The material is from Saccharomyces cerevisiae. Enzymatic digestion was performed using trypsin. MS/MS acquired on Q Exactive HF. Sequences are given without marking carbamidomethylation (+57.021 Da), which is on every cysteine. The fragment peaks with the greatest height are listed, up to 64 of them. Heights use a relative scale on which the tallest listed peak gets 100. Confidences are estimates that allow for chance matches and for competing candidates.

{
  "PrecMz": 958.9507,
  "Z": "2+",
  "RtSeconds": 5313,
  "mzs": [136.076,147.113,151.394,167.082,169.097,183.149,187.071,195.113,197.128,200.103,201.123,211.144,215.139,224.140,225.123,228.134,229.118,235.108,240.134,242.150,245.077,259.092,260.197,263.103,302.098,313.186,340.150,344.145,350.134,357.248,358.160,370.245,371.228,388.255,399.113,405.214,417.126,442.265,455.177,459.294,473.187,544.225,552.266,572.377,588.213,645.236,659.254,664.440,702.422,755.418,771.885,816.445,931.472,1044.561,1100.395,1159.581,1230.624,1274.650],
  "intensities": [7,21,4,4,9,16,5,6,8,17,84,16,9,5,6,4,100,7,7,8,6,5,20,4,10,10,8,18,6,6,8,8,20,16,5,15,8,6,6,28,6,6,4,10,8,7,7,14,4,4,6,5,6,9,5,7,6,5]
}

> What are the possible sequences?
VELDDDADLDDELAQLK
Confidence: 99%

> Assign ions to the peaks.
147.113 [y1], 260.197 [y2], 388.255 [y3], 459.294 [y4], 572.377 [y5], 816.445 [y7], 931.472 [y8], 1044.561 [y9], 1159.581 [y10], 1230.624 [y11], 229.118 [b2], 370.245 [y3-H2O], 371.228 [y3-NH3], 442.265 [y4-NH3], 201.123 [a2], 187.071 [internal DA], 200.103 [internal AQ], 242.150 [internal QL], 245.077 [internal DE], 302.098 [internal DDA], 313.186 [internal LAQ], 340.150 [internal ELD-H2O], 344.145 [internal LDD], 358.160 [internal ELD], 417.126 [internal DDDA], 473.187 [internal ELDD]

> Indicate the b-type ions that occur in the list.
b2.

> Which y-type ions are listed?
y1, y2, y3, y4, y5, y7, y8, y9, y10 and y11.